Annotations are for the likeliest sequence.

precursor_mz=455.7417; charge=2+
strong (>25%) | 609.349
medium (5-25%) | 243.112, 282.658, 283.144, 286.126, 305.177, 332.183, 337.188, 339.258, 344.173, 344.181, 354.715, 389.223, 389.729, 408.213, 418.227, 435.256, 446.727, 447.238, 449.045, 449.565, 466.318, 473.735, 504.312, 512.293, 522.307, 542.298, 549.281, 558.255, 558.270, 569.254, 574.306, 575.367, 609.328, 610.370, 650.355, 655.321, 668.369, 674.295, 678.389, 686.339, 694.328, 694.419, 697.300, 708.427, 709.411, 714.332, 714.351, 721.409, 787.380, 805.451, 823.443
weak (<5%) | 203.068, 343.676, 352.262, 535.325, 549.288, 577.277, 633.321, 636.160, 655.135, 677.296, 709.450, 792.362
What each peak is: 243.112: y2, 512.293: y4, 609.349: y5, 305.177: y5²⁺, 708.427: y6, 354.715: y6²⁺, 823.443: y7, 203.068: b2, 668.369: b6, 650.355: b6-H2O, 446.727: prec-H2O²⁺, 466.318: int. VPIR
Possible peptides:
- SDVPIRHS [99%]
Modifications: none
Precursor error: +2.2 ppm
Bond coverage: 5 of 7
Source protein: Trifunctional enzyme subunit beta, mitochondrial (Hadhb, Q99JY0)
Location: 170-177
Taxon: Mus musculus
Neutral mass: 909.469 Da

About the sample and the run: Origin (species): Mus musculus. The sample: material: liver; extract: endogenous peptide extract. No digest: the peptides were measured without adding a protease. Source instrument: timsTOF HT.